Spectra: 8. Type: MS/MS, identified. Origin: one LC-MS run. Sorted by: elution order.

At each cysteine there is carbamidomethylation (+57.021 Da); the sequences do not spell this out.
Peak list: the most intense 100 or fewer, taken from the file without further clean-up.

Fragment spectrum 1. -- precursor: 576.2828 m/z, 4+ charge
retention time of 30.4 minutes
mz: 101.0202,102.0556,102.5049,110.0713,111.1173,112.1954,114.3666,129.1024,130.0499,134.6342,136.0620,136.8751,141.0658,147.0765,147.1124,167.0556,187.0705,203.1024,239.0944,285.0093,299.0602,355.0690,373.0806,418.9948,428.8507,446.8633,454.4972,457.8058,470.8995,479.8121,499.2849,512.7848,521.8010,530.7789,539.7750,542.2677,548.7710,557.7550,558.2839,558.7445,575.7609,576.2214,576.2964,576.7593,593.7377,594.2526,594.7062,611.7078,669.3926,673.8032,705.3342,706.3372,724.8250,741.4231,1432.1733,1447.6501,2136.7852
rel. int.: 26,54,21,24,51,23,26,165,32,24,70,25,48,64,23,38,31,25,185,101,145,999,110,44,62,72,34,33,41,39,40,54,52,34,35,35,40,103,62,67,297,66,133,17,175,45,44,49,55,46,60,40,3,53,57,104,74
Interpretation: KLEGALGADTTEDGEEKGPEKQ (strong)
Bonds covered: 6 of 21
Peak annotations:
102.0556 → imm. E
130.0499 → y1-NH3
147.0765 → y1
499.2849 → b5
558.2839 → y5
669.3926 → b7
673.8032 → y12++
1447.6501 → y13

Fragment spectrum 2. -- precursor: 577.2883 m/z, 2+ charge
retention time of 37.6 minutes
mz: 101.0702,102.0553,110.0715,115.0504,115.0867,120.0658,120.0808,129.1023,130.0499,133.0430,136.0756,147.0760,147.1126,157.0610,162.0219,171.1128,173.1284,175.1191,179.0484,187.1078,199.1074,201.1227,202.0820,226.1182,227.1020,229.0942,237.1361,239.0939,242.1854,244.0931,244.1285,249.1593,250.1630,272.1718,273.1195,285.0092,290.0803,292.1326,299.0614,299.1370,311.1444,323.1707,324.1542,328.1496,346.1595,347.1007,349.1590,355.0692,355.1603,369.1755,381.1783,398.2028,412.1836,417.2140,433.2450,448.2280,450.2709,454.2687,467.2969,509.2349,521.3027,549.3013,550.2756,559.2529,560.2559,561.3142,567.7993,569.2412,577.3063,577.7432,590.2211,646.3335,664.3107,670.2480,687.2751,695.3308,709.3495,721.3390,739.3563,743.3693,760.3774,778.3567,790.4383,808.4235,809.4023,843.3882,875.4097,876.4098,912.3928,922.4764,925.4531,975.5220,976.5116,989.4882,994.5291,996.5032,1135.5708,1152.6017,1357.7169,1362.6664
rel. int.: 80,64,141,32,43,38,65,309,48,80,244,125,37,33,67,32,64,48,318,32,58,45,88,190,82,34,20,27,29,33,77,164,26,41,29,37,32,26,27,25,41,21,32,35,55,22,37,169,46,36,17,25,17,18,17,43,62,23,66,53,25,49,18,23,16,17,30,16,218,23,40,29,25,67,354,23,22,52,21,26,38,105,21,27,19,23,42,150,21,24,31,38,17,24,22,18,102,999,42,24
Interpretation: KLPQPPEGQC (strong)
Bonds covered: 5 of 9
Peak annotations:
101.0702 → imm. Q
102.0553 → imm. E
133.0430 → imm. C(cam)
179.0484 → y1
242.1854 → b2
290.0803 → y2-NH3
347.1007 → y3-NH3
450.2709 → b4-NH3
467.2969 → b4
590.2211 → y5
670.2480 → y6-NH3
687.2751 → y6
790.4383 → b7
912.3928 → y8
975.5220 → b9

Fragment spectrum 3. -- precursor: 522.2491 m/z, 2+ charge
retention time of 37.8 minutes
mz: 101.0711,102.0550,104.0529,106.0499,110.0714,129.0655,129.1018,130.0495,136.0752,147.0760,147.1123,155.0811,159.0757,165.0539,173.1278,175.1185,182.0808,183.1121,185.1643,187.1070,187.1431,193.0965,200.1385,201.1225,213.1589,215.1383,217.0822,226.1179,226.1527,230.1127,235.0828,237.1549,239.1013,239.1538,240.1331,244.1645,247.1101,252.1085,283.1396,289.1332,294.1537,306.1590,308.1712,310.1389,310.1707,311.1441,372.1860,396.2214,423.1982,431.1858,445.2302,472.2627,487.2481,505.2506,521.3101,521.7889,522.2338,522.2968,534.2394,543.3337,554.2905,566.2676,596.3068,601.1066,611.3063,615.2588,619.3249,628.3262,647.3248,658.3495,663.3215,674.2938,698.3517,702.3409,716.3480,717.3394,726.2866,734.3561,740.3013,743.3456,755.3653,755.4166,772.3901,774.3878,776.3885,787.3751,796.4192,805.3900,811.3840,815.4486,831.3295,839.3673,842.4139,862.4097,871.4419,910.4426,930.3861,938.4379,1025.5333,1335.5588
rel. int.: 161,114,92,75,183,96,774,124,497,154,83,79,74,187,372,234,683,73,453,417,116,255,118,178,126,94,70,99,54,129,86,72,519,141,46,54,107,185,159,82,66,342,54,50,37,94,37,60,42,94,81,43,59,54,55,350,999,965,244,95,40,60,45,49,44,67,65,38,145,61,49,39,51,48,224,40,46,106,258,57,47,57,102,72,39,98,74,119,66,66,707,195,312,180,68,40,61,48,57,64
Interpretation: NHPGQISAGY (strong)
Bonds covered: 6 of 9
Peak annotations:
101.0711 → imm. Q
110.0714 → imm. H
136.0752 → imm. Y
182.0808 → y1
235.0828 → b2-NH3
239.1013 → y2
252.1085 → b2
283.1396 → internal-PGQ
310.1389 → y3
396.2214 → internal-PGQI
423.1982 → b9-NH3++
534.2394 → b5
554.2905 → internal-PGQISA
619.3249 → a6
647.3248 → b6
716.3480 → b7-H2O
734.3561 → b7
787.3751 → b8-H2O
805.3900 → b8
862.4097 → b9

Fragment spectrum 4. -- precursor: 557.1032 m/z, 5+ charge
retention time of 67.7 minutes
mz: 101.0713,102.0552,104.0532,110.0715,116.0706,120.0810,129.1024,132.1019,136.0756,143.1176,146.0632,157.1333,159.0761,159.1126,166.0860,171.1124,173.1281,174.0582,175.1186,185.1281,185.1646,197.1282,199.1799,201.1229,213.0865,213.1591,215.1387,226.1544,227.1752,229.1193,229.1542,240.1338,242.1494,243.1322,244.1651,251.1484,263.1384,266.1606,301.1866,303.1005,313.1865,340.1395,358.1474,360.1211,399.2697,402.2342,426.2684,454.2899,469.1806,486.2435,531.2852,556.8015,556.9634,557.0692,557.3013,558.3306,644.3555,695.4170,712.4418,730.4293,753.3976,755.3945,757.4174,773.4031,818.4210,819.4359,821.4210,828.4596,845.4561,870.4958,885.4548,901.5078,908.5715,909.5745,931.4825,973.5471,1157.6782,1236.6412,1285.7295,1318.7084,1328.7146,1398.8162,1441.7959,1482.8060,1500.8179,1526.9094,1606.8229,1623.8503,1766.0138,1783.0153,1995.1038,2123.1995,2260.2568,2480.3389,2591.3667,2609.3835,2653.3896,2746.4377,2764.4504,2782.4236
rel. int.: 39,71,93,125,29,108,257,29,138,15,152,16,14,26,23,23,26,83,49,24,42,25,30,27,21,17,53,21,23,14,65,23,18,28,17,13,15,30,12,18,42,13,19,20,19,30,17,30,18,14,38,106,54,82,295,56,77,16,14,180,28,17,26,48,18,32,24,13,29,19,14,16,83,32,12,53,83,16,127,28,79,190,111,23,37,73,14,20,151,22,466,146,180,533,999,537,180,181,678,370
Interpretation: KLRENVFQEHQTLKEKELETGPK (strong)
Bonds covered: 11 of 22
Peak annotations:
101.0713 → imm. Q
102.0552 → imm. E
110.0715 → imm. H
120.0810 → imm. F
129.1024 → y1-H2O
226.1544 → y2-H2O
244.1651 → y2
301.1866 → y3
402.2342 → y4
531.2852 → y5
644.3555 → y6
755.3945 → y7-H2O
773.4031 → y7
819.4359 → y14++
870.4958 → b7-NH3
901.5078 → y8
1318.7084 → y22-NH3++
1482.8060 → y13-H2O
1500.8179 → y13
1606.8229 → b13-NH3
1623.8503 → b13
2653.3896 → y22

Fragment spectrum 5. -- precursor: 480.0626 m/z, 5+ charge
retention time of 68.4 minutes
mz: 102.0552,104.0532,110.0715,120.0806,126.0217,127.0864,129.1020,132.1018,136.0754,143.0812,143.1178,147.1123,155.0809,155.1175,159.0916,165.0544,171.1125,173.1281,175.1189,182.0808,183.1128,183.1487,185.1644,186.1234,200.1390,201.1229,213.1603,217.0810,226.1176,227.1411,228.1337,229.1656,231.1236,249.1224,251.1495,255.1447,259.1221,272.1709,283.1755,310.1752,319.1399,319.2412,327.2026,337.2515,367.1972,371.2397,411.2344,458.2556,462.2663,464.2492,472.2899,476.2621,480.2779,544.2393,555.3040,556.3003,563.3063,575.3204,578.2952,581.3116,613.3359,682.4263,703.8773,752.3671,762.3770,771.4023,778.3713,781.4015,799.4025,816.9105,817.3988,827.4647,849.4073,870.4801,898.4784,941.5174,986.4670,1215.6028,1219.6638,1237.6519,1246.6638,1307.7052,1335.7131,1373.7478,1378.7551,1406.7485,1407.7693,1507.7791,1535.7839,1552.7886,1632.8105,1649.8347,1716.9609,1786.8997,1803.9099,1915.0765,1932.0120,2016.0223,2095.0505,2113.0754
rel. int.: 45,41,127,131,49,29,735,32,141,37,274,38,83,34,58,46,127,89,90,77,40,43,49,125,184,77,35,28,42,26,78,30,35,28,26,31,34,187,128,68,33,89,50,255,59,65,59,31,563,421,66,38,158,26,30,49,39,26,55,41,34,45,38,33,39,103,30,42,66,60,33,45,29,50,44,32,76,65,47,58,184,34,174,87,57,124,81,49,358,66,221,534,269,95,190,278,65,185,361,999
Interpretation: IGLPGAGKTTWVTKHAAENPGKY (very strong)
Bonds covered: 12 of 22
Peak annotations:
102.0552 → imm. E
110.0715 → imm. H
136.0754 → imm. Y
143.1178 → a2
159.0916 → imm. W
171.1125 → b2
182.0808 → y1
226.1176 → internal-PGA
283.1755 → internal-PGK
310.1752 → y2
367.1972 → y3
411.2344 → internal-PGAGK
464.2492 → y4
578.2952 → y5
778.3713 → y7
849.4073 → y8
986.4670 → y9
1215.6028 → y11
2016.0223 → y19
2095.0505 → y20-H2O
2113.0754 → y20

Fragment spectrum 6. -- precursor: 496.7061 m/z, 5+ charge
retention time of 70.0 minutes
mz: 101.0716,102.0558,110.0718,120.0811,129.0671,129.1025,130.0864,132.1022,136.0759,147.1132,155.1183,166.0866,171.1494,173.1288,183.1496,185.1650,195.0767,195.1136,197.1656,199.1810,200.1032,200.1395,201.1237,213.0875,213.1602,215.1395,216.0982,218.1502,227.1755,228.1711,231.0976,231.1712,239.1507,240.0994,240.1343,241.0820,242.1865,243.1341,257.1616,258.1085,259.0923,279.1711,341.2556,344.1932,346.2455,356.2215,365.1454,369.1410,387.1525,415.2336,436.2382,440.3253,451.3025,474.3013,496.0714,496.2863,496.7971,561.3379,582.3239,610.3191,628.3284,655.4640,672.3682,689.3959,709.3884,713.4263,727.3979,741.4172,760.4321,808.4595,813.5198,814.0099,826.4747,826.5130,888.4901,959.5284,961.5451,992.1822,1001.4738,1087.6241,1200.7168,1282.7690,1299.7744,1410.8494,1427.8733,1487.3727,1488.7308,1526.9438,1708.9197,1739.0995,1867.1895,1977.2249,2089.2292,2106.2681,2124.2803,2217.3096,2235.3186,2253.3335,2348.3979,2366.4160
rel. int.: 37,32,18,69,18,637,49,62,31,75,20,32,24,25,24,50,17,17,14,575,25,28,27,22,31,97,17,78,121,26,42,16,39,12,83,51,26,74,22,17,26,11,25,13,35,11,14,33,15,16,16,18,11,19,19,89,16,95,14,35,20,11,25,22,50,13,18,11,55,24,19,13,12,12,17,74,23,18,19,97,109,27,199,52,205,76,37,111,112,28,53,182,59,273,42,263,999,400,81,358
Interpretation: LIEEQKIVVKVLKAQAQSQKAK (very strong)
Bonds covered: 19 of 21
Peak annotations:
101.0716 → imm. Q
102.0558 → imm. E
129.1025 → y1-H2O
130.0864 → y1-NH3
147.1132 → y1
185.1650 → internal-IV-CO
199.1810 → a2
200.1032 → internal-AQ
200.1395 → y2-H2O
201.1237 → y2-NH3
213.1602 → internal-IV
215.1395 → internal-IE-CO
216.0982 → internal-QS
218.1502 → y2
227.1755 → b2
228.1711 → internal-VK
231.0976 → internal-EE-CO
240.0994 → internal-EQ-H2O
241.0820 → internal-EE-H2O
242.1865 → internal-KI
243.1341 → internal-IE
257.1616 → internal-QK
258.1085 → internal-EQ
259.0923 → internal-EE
341.2556 → internal-KIV
344.1932 → internal-SQK
346.2455 → y3
356.2215 → b3
369.1410 → internal-EEQ-H2O
387.1525 → internal-EEQ
415.2336 → internal-SQKA
436.2382 → y8-NH3++
440.3253 → internal-KIVV
474.3013 → y4
561.3379 → y5
672.3682 → y6-NH3
689.3959 → y6
741.4172 → b6
760.4321 → y7
888.4901 → y8
959.5284 → y9
1087.6241 → y10
1200.7168 → y11
1299.7744 → y12
1410.8494 → y13-NH3
1427.8733 → y13
1526.9438 → y14
1739.0995 → y16
1867.1895 → y17
1977.2249 → y18-H2O
2106.2681 → y19-H2O
2124.2803 → y19
2235.3186 → y20-H2O
2253.3335 → y20
2348.3979 → y21-H2O
2366.4160 → y21

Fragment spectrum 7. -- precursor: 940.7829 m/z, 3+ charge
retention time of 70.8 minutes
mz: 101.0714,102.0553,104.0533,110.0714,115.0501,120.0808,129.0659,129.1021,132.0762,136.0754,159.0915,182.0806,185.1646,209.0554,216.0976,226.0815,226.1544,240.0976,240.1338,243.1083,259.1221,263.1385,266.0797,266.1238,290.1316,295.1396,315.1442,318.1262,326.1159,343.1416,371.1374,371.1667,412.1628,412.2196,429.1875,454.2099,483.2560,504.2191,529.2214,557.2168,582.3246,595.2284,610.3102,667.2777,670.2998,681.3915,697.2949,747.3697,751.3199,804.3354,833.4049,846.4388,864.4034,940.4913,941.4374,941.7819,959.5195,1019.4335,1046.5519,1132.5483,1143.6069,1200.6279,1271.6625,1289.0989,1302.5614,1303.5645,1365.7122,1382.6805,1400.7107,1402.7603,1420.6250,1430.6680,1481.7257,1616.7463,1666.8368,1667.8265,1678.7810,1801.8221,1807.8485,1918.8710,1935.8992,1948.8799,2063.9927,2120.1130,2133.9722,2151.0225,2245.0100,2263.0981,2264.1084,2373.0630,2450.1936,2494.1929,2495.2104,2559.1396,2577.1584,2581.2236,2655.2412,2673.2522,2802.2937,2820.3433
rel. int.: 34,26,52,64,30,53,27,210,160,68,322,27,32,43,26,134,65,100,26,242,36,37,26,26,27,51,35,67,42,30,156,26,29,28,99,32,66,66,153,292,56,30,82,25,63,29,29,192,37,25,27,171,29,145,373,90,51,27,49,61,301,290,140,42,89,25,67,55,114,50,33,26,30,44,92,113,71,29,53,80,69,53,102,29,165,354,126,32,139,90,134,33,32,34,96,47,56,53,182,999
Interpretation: [Gln->pyro-Glu]-QQMWISKQEYDEAGPSIVHRKCF (very strong)
Bonds covered: 19 of 22
Peak annotations:
101.0714 → imm. Q
102.0553 → imm. E
104.0533 → imm. M
110.0714 → imm. H
120.0808 → imm. F
129.0659 → internal-AG
136.0754 → imm. Y
159.0915 → imm. W
240.0976 → b2
290.1316 → internal-MW-CO
318.1262 → internal-MW
326.1159 → y2
343.1416 → a3
371.1374 → b3
454.2099 → y3
529.2214 → a4
557.2168 → b4
610.3102 → y4
670.2998 → b5
747.3697 → y5
846.4388 → y6
959.5195 → y7
1046.5519 → y8
1132.5483 → y19++
1143.6069 → y9
1200.6279 → y10
1271.6625 → y11
1400.7107 → y12
1420.6250 → b11
1807.8485 → y15
1918.8710 → y16-NH3
1935.8992 → y16
2063.9927 → y17
2151.0225 → y18
2264.1084 → y19
2450.1936 → y20
2581.2236 → y21
2655.2412 → b22

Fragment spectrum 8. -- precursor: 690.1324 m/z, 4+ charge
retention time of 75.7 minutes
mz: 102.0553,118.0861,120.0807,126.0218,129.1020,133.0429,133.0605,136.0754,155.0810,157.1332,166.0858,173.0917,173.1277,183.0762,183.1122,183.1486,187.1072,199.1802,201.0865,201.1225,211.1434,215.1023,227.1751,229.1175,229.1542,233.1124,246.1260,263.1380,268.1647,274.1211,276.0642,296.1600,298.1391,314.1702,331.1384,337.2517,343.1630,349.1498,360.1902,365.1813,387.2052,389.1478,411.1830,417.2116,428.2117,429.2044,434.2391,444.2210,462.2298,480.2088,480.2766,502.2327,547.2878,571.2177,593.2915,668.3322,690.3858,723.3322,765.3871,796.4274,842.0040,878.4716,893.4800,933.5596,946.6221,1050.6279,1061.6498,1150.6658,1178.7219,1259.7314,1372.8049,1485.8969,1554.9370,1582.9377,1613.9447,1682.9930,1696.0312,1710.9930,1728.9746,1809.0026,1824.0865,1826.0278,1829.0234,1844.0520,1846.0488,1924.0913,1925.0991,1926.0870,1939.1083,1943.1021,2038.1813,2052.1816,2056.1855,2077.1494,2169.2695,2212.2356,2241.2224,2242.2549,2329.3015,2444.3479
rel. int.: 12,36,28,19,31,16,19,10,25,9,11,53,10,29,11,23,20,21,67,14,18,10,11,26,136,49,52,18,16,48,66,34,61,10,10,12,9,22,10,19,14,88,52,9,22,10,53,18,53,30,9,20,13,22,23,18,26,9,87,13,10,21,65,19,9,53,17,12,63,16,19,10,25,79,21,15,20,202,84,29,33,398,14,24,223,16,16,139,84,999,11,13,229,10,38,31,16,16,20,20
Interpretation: EALDCILPPTRPTDKPLRLPLQDV (strong)
Bonds covered: 11 of 23
Peak annotations:
102.0553 → a1
118.0861 → y1
133.0429 → imm. C(cam)
173.0917 → a2
183.0762 → b2-H2O
183.1486 → internal-LP-CO
199.1802 → internal-IL-CO
201.0865 → b2
201.1225 → internal-LD-CO
211.1434 → internal-LP
215.1023 → y2-H2O
227.1751 → internal-IL
229.1175 → internal-LD
233.1124 → y2
246.1260 → internal-CI-CO
274.1211 → internal-CI
276.0642 → internal-DC
296.1600 → b3-H2O
314.1702 → b3
343.1630 → y3-H2O
387.2052 → internal-CIL
389.1478 → internal-LDC
411.1830 → b4-H2O
502.2327 → internal-LDCI
571.2177 → b5-H2O
668.3322 → internal-PTRPTD
1050.6279 → y9
1178.7219 → y10
1829.0234 → y16-NH3
1846.0488 → y16
1926.0870 → y17-NH3
1943.1021 → y17
2038.1813 → y18-H2O
2056.1855 → y18
2169.2695 → y19
2329.3015 → y20

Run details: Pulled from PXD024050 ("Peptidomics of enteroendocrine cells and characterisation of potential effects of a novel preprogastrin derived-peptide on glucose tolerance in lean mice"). The analysed material came from Mus musculus. FACS-sorted cells or tissue homogenised in 6 M guanidine HCl, 80% acetonitrile precipitation, HLB µElution SPE, reduction and alkylation; nano-flow LC-MS/MS on Q Exactive Plus, data-dependent acquisition, PEAKS identification. The analysis was done without digesting the sample with a protease.